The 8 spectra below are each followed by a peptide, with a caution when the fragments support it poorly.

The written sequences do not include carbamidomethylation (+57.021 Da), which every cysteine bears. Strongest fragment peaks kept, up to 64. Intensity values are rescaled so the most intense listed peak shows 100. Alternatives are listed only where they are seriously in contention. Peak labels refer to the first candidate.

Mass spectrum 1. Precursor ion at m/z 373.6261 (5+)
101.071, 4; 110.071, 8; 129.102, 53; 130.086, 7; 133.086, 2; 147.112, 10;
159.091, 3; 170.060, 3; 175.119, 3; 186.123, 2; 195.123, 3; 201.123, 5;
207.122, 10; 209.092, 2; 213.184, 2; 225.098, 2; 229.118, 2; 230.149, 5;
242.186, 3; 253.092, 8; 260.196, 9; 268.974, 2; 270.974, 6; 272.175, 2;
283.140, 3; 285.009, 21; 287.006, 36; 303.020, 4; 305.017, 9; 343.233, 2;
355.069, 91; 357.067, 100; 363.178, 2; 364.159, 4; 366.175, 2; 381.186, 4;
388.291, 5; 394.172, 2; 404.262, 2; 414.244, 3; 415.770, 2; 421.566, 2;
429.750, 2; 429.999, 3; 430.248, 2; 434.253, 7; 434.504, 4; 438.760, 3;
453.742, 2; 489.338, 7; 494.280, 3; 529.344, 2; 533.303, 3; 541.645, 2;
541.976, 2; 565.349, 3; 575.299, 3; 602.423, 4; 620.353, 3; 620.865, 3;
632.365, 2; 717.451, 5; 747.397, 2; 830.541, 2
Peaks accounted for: 147.11 y1 +K, 260.20 y2 +L, 388.29 y3 +K, 489.34 y4 +T, 602.42 y5 +L, 717.45 y6 +D, 830.54 y7 +L, 415.77 y7++, 565.35 y10++ +NGK, 541.65 y14+++, 242.19 b2 +IK, 453.74 b8++, 421.57 b11+++ +KLD, 129.10 y1-H2O, 130.09 y1-NH3, 620.87 y11-NH3++, 101.07 imm Q, 110.07 imm H, 541.98 y14+++ 13C
Top candidate: IKDHIQNGKLDLTKLK (90%)

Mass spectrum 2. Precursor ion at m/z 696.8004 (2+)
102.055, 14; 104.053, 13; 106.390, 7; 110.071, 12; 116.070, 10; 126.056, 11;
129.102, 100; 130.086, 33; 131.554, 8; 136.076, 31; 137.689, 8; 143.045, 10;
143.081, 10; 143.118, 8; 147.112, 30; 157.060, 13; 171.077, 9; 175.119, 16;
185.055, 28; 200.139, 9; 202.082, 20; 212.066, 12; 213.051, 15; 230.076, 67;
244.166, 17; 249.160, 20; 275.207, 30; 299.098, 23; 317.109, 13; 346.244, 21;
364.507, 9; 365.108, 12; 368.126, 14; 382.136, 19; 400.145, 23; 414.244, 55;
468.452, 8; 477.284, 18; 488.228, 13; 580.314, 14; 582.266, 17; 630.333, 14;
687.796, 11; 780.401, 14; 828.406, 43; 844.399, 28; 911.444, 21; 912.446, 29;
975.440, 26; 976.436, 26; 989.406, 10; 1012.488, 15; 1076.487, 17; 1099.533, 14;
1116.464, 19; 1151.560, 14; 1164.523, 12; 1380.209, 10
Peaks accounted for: 147.11 y1 +K, 275.21 y2 +K, 346.24 y3 +A, 477.28 y4 +M, 828.41 y7 +GYM, 975.44 y8 +M[Oxidation], 488.23 y8++, 1076.49 y9 +T, 582.27 y10++ +S, 230.08 b2 +DN, 317.11 b3 +S, 129.10 y1-H2O, 130.09 y1-NH3, 911.44 y8-CH4SO, 1012.49 y9-CH4SO, 212.07 b2-H2O, 213.05 b2-NH3, 299.10 b3-H2O, 400.15 b4-H2O, 202.08 a2, 687.80 p-H2O++, 200.14 int(AK), 368.13 int(M[Oxidation]GY), 104.05 imm M, 136.08 imm Y, 976.44 y8 13C
Top candidate: DNSTM[Oxidation]GYMMAKK (60%); alternatively DNSTMGYM[Oxidation]MAKK (35%)

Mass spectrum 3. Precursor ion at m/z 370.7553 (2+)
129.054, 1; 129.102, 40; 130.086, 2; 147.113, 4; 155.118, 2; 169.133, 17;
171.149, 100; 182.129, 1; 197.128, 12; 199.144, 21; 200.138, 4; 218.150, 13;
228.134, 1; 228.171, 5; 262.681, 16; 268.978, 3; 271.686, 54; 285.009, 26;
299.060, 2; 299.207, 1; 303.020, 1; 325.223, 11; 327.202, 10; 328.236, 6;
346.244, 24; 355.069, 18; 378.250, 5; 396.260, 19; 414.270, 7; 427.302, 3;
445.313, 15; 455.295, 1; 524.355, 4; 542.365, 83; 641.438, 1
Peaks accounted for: 147.11 y1 +K, 218.15 y2 +A, 346.24 y3 +K, 445.31 y4 +V, 542.37 y5 +P, 271.69 y5++, 641.44 y6 +V, 199.14 b2 +VV, 129.10 y1-H2O, 130.09 y1-NH3, 200.14 y2-H2O, 328.24 y3-H2O, 427.30 y4-H2O, 171.15 a2, 169.13 int(VP-CO), 197.13 int(VP), 228.17 int(VK), 299.21 int(VKA), 325.22 int(PVK), 396.26 int(PVKA)
Top candidate: VVPVKAK (99%)

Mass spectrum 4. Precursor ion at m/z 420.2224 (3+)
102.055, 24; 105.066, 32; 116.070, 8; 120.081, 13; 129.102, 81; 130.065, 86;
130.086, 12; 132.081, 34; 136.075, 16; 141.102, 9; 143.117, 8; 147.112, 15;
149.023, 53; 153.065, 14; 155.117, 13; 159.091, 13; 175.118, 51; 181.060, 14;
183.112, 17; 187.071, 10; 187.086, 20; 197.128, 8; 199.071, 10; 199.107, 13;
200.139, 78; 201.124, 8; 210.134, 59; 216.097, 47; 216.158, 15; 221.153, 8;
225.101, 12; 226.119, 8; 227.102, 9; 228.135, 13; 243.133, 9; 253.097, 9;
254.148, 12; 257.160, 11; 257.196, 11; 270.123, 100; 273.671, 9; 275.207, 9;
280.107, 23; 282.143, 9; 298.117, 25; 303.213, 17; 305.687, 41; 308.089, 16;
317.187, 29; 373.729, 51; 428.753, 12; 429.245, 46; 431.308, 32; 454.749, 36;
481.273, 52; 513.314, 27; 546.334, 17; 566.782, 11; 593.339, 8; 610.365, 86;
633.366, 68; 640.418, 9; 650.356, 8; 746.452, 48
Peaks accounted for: 175.12 y1 +R, 303.21 y2 +K, 431.31 y3 +K, 216.16 y3++, 546.33 y4 +D, 273.67 y4++, 633.37 y5 +S, 317.19 y5++, 746.45 y6 +L, 373.73 y6++, 481.27 y8++ +SQ, 298.12 b2 +[Gln->pyro-Glu]-QW, 428.75 y7-H2O++, 429.25 y7-NH3++, 280.11 b2-H2O, 270.12 a2, 159.09 imm W
Top candidate: [Gln->pyro-Glu]-QWSQLSDKKR (99%)

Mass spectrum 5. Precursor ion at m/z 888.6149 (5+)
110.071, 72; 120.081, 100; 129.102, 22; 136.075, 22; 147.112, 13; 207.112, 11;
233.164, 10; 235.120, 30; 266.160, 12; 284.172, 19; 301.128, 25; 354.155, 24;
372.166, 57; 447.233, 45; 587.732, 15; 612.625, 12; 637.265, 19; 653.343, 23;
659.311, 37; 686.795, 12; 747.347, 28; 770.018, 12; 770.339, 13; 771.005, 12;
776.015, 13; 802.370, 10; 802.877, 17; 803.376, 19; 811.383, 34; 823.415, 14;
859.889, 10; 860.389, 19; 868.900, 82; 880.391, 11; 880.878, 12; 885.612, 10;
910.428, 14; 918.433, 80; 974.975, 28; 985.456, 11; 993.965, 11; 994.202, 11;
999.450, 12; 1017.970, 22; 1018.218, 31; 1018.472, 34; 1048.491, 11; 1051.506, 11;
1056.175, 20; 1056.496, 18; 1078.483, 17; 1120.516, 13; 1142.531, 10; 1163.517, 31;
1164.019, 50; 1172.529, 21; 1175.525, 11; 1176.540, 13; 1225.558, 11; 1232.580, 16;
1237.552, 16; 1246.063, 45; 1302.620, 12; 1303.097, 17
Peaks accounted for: 147.11 y1 +K, 284.17 y2 +H, 447.23 y3 +Y, 659.31 y5 +PD, 747.35 y12++, 811.38 y13++ +Q, 868.90 y14++ +D, 918.43 y15++ +V, 612.63 y15+++, 974.98 y16++ +I, 1048.49 y17++ +F, 1142.53 y19++ +TS, 1056.18 y27+++, 372.17 b3 +AYH, 587.73 b9++, 637.27 b10++ +V, 686.80 b11++ +V, 880.39 b14++ +CAR, 985.46 b16++ +PL, 1078.48 b18++ +EG, 1172.53 b20++ +TS, 1246.06 b21++ +F, 1302.62 b22++ +I, 129.10 y1-H2O, 266.16 y2-H2O, 802.37 y13-H2O++, 802.88 y13-NH3++, 859.89 y14-H2O++, 860.39 y14-NH3++, 354.16 b3-H2O, 1120.52 b19-NH3++, 1163.52 b20-H2O++, 1164.02 b20-NH3++, 1237.55 b21-NH3++, 207.11 a2, 235.12 int(HP), 301.13 int(YH), 110.07 imm H, 120.08 imm F, 136.08 imm Y, 803.38 y13-NH3++ 13C
Top candidate: AYHPHCFTCVVCARPLEGTSFIVDQANRPHCVPDYHK (90%)

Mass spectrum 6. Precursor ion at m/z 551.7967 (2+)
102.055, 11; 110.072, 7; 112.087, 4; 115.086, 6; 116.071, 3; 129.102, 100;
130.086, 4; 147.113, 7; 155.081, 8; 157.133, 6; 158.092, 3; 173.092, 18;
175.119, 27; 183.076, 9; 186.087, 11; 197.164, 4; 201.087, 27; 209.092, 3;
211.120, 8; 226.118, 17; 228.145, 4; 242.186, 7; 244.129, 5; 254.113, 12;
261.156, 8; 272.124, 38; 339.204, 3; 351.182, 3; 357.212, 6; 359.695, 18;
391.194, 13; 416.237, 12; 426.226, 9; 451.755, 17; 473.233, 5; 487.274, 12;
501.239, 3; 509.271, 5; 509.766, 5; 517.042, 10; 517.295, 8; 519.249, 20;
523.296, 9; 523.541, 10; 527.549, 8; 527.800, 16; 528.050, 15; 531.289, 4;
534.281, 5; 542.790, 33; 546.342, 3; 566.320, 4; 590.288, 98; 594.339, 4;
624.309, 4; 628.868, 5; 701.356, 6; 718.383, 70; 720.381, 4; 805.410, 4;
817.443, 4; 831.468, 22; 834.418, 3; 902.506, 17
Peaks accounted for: 175.12 y1 +R, 391.19 y3 +SE, 519.25 y4 +Q, 590.29 y5 +A, 718.38 y6 +K, 359.70 y6++, 831.47 y7 +L, 416.24 y7++, 902.51 y8 +A, 451.76 y8++, 487.27 y9++ +A, 201.09 b2 +EA, 272.12 b3 +A, 158.09 y1-NH3, 501.24 y4-H2O, 701.36 y6-NH3, 351.18 y6-NH3++, 183.08 b2-H2O, 254.11 b3-H2O, 102.06 a1, 173.09 a2, 244.13 a3, 542.79 p-H2O++, 242.19 int(LK), 112.09 imm R-NH3
Top candidate: EAALKAQSER (99%)

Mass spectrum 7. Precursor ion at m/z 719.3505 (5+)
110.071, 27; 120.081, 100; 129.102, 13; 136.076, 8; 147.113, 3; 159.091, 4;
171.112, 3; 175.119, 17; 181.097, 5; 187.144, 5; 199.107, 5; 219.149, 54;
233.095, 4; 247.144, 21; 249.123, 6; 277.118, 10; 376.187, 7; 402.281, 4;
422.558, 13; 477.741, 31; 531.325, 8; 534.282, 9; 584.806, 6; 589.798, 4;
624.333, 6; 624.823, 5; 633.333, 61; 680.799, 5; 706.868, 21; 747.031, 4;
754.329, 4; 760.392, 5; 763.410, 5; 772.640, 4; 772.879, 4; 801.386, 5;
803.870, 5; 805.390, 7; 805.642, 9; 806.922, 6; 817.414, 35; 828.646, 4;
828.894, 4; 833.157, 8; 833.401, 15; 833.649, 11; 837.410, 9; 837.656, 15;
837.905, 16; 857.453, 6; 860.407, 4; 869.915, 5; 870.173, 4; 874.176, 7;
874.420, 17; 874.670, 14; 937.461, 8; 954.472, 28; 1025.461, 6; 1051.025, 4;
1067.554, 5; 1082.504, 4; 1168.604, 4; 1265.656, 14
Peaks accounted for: 175.12 y1 +R, 402.28 y3 +VK, 531.33 y4 +E, 760.39 y6 +ND, 817.41 y7 +G, 954.47 y8 +H, 477.74 y8++, 1067.55 y9 +I, 534.28 y9++, 1168.60 y10 +T, 584.81 y10++, 1265.66 y11 +P, 633.33 y11++, 422.56 y11+++, 706.87 y12++ +F, 763.41 y13++ +L, 806.92 y14++ +S, 857.45 y15++ +T, 937.46 y16++ +C, 1051.03 y18++ +NL, 247.14 b2 +VF, 376.19 b3 +E, 803.87 b13++, 860.41 b14++ +L, 624.33 y11-H2O++, 624.82 y11-NH3++, 1025.46 b17-H2O++, 1082.50 b18-NH3++, 219.15 a2, 171.11 int(PT-CO), 181.10 int(PT-H2O), 199.11 int(PT), 249.12 int(FE-CO), 277.12 int(FE), 110.07 imm H, 120.08 imm F, 136.08 imm Y
Top candidate: VFEMSQDKNLYHNLCTSLFPTIHGNDEVKR (99%)

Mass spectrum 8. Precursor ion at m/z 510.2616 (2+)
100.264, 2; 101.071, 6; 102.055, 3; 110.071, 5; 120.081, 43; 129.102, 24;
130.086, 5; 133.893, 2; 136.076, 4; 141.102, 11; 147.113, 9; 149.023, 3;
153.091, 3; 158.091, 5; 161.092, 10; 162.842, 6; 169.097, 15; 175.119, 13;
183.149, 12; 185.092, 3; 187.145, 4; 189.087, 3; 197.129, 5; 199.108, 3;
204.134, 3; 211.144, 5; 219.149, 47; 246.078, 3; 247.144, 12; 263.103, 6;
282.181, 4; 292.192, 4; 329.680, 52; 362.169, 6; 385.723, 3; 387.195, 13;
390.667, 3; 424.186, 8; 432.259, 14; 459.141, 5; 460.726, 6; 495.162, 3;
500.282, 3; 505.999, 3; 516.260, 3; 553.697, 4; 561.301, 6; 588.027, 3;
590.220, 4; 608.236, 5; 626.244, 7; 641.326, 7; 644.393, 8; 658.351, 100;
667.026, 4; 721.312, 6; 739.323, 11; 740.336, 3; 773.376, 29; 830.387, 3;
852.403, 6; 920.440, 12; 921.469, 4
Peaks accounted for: 175.12 y1 +R, 432.26 y3 +KE, 561.30 y4 +E, 658.35 y5 +P, 329.68 y5++, 773.38 y6 +D, 387.20 y6++, 920.44 y7 +F, 460.73 y7++, 247.14 b2 +VF, 362.17 b3 +D, 158.09 y1-NH3, 641.33 y5-NH3, 219.15 a2, 263.10 int(FD), 102.06 imm E, 120.08 imm F
Top candidate: VFDPEKER (99%)

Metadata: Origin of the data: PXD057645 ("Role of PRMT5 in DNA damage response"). The analysed material came from Homo sapiens. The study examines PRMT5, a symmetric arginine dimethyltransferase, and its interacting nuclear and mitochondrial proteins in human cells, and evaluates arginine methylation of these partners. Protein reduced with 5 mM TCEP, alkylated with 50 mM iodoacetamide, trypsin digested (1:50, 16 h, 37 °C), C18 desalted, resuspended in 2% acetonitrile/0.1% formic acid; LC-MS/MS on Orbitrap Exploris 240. Sample conditions: treatment: untreated. Protein digestion was performed with trypsin. Fragmentation: HCD; instrument: Orbitrap Exploris 240.